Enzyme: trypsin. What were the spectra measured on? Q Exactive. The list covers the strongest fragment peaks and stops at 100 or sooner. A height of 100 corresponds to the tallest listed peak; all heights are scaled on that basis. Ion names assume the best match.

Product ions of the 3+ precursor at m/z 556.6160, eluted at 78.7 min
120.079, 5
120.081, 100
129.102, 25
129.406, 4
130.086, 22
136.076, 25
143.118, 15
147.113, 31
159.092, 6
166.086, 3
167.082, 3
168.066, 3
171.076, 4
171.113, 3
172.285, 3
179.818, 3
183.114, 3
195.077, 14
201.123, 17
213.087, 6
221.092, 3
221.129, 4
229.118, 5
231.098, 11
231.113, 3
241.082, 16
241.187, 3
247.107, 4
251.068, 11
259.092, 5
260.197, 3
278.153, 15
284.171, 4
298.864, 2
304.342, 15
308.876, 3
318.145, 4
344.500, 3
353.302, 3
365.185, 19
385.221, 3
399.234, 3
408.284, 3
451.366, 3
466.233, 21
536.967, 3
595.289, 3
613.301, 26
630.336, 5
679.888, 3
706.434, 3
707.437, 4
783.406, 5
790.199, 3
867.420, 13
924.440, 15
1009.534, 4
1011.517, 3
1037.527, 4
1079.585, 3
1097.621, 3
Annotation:
147.113: y1
278.153: y2
365.185: y3
466.233: y4
613.301: y5
783.406: y7
1011.517: y9
259.092: b2
129.102: y1-H2O
130.086: y1-NH3
595.289: y5-H2O
241.082: b2-H2O
867.420: b7-H2O
924.440: b8-H2O
1037.527: b9-H2O
231.098: a2
143.118: internal GL-CO
171.113: internal GL
201.123: internal LD-CO
229.118: internal LD
385.221: internal RLD
399.234: internal IER
120.081: imm F
Candidate: EEIERLDGLFTSMK (confident, 99%)
Modified residues: none; Formula: C72H118N18O25S; Matched intensity: 67%; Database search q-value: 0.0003; Neutral mass: 1666.826 Da